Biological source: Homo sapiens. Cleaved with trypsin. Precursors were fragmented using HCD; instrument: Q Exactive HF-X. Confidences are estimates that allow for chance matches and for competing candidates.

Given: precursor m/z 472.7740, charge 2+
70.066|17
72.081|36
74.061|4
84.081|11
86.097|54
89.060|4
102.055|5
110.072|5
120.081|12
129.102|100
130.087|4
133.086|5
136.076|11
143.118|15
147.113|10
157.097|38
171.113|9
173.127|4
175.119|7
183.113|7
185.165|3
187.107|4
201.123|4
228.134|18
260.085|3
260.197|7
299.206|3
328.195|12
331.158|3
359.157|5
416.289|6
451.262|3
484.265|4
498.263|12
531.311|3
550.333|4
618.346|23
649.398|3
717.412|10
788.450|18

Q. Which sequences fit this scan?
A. GVAVSDGVIK
P(correct): 99%
Lower-ranked matches: none in contention

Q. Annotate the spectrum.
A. 72.081 immonium V, 84.081 immonium K-NH3, 86.097 immonium L/I, 129.102 a2, 130.087 y1-NH3, 143.118 internal VA-CO, 147.113 y1, 157.097 b2, 171.113 internal VA, 187.107 internal VS, 228.134 b3, 260.085 internal SDG, 260.197 y2, 359.157 internal VSDG, 416.289 y4, 531.311 y5, 618.346 y6, 717.412 y7, 788.450 y8